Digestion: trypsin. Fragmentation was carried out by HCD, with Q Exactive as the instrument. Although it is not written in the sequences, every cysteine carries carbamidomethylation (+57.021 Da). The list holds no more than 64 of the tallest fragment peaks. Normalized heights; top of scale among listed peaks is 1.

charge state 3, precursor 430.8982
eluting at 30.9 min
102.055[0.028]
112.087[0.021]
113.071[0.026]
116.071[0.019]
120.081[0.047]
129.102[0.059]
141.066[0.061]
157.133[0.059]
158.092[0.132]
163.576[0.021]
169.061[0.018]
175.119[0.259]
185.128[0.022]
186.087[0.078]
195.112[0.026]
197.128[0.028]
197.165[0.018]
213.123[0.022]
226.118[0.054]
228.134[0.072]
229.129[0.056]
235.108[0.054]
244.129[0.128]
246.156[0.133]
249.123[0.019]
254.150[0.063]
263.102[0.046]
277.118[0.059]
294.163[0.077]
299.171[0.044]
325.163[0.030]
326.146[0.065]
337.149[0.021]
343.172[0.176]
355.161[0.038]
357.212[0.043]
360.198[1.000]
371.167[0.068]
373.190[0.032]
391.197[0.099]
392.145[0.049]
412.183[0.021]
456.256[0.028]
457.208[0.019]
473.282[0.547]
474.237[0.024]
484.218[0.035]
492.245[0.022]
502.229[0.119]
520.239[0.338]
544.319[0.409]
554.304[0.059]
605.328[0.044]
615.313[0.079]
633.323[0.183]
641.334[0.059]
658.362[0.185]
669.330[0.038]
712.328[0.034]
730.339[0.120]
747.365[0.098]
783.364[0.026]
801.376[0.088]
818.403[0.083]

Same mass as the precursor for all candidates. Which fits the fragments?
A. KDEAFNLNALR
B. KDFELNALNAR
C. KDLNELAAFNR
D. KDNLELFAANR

Answer: B
Matched b and y ions stand at 4 for A, 12 for B, 3 for C and 3 for D.

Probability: 0.99
Peak labels:
imm. E 102.055
imm. R-NH3 112.087
imm. F 120.081
AL-CO internal 157.133
y1-NH3 158.092
y1 175.119
AL internal 185.128
NA internal 186.087
b2-H2O 226.118
LN internal 228.134
y2-NH3 229.129
DF-CO internal 235.108
b2 244.129
y2 246.156
FE-CO internal 249.123
DF internal 263.102
FE internal 277.118
LNA internal 299.171
y3-NH3 343.172
y3 360.198
b3-H2O 373.190
b3 391.197
DFE internal 392.145
y4-NH3 456.256
y4 473.282
a4 492.245
b4-H2O 502.229
b4 520.239
y5 544.319
a5 605.328
b5-H2O 615.313
b5 633.323
y6-NH3 641.334
y6 658.362
b6-NH3 730.339
b6 747.365
b7-NH3 801.376
b7 818.403